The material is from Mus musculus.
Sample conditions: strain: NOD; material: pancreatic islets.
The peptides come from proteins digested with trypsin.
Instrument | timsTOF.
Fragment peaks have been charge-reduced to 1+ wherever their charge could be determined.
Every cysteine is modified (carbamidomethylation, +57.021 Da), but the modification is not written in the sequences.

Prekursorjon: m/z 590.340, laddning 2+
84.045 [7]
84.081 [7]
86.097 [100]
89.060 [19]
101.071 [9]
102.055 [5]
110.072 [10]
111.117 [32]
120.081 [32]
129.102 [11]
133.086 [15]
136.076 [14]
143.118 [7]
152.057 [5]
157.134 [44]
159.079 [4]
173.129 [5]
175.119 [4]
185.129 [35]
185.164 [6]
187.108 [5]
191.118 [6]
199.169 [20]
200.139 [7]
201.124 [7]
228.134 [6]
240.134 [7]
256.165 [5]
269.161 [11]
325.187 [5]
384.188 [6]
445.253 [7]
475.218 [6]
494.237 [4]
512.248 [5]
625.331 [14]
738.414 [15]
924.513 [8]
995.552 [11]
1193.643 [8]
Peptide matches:
* ALASVLLQDHI: 99%
Molecular formula: C53H90N14O16; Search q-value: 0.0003; Protein: Atlastin-3 (Atl3, Q91YH5); Protein's organism: Mus musculus; Order not fixed by the main ion series: A1-L2, S4-V5, H10-I11
Marked peaks: 84.05 = Imm-Q-NH3, 86.10 = Imm-L/I, 101.07 = Imm-Q, 110.07 = Imm-H, 157.13 = a2, 185.13 = b2, 187.11 = int. SV, 256.17 = b3, 269.16 = y2, 325.19 = b4-H2O, 384.19 = y3, 494.24 = y4-H2O, 512.25 = y4, 625.33 = y5, 738.41 = y6, 924.51 = y8, 995.55 = y9